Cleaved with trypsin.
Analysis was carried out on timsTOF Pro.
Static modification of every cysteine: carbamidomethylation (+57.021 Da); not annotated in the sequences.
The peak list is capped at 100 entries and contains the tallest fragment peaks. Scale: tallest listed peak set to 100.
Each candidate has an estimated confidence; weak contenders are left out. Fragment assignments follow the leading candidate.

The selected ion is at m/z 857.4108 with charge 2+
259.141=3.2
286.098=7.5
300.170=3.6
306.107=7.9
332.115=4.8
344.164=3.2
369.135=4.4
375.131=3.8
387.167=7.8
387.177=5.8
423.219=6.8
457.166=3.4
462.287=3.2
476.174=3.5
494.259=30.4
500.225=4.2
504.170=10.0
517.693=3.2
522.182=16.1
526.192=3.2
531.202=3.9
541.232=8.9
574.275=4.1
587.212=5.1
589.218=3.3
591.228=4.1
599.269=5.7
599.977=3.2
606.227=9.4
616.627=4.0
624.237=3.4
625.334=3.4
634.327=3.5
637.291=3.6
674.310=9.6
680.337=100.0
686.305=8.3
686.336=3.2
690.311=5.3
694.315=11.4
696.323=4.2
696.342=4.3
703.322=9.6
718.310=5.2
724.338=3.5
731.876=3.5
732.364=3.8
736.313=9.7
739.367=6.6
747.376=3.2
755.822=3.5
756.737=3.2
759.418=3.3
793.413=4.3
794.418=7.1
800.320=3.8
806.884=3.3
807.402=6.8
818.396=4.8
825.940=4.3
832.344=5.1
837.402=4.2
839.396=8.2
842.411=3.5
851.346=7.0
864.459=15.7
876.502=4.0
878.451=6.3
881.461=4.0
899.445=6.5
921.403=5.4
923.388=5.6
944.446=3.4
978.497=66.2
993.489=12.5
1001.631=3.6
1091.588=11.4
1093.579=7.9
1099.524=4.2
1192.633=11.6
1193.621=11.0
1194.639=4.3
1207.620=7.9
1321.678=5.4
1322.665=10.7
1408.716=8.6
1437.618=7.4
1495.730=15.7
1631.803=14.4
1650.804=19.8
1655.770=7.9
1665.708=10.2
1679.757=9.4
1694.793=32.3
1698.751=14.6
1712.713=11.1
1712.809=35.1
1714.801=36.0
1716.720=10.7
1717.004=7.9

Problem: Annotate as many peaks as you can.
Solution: 306.107 (b3), 375.131 (b4-H2O), 387.167 (internal-WAE), 423.219 (y3), 494.259 (y4), 504.170 (b5-H2O), 522.182 (b5), 680.337 (y5), 696.342 (y12-NH3^2+), 718.310 (b7-H2O), 736.313 (b7), 739.367 (y13-H2O^2+), 793.413 (y6), 832.344 (b8-H2O), 864.459 (y7), 921.403 (b9), 978.497 (y8), 1091.588 (y9), 1192.633 (y10), 1321.678 (y11), 1408.716 (y12), 1495.730 (y13)

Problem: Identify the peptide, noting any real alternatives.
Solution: M[Oxidation]ASSETINAIWAEFK, probability 99%

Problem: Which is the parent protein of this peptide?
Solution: Vitellogenin (vtg1, Q92093, Oncorhynchus mykiss), residues 342 to 356 (other genes whose proteins hold it: 32).

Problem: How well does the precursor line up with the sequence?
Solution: The theoretical value, m/z 857.4113, yields a relative error of -0.5 ppm.

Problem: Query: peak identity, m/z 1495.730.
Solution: The peak at m/z 1495.730 belongs to y13, i.e. the last 13 residues (SSETINAIWAEFK), charge 1+.